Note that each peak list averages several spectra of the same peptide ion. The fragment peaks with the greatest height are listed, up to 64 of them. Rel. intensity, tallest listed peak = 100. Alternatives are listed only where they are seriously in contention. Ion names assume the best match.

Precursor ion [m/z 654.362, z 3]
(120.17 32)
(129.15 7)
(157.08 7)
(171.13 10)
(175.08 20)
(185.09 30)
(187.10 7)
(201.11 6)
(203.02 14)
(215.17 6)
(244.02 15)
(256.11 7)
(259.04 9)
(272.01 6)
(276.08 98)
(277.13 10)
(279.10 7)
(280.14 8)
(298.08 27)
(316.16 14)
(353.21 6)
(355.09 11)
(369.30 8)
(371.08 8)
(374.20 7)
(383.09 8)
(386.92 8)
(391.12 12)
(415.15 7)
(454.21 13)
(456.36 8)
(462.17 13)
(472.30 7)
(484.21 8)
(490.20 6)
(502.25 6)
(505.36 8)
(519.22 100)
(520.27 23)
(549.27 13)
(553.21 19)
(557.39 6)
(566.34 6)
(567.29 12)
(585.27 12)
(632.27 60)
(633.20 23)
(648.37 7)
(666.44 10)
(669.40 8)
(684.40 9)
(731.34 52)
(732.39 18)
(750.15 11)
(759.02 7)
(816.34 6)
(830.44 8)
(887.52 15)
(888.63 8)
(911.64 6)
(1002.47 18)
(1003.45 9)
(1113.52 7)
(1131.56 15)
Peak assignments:
imm F	120.17
y1-H2O	157.08
y1	175.08
b2-H2O	185.09
b2	203.02
y2-NH3	259.04
y2	276.08
b3-H2O	298.08
b3	316.16
y3-NH3	374.20
y3	391.12
b4	415.15
b5-H2O	454.21
y4	462.17
b5	472.30
y5	519.22
y5 isotope	520.27
b6-H2O	567.29
b6	585.27
y6	632.27
y6 isotope	633.20
precursor-H2O^3	648.37
b7-H2O	666.44
b7	684.40
y7	731.34
y7 isotope	732.39
y8	830.44
y9	887.52
y9 isotope	888.63
y10	1002.47
y10 isotope	1003.45
b11	1131.56
Hits:
* TTIVGLVFQDGVVLGADTR: 0.99
Chemical formula: C87H145N23O28; Explained intensity: 73%; Cleavages seen: 16 of 18

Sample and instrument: Source species: Zea mays. Dissociation method: HCD. Fragments were measured at unit resolution, so match them within 0.5 m/z.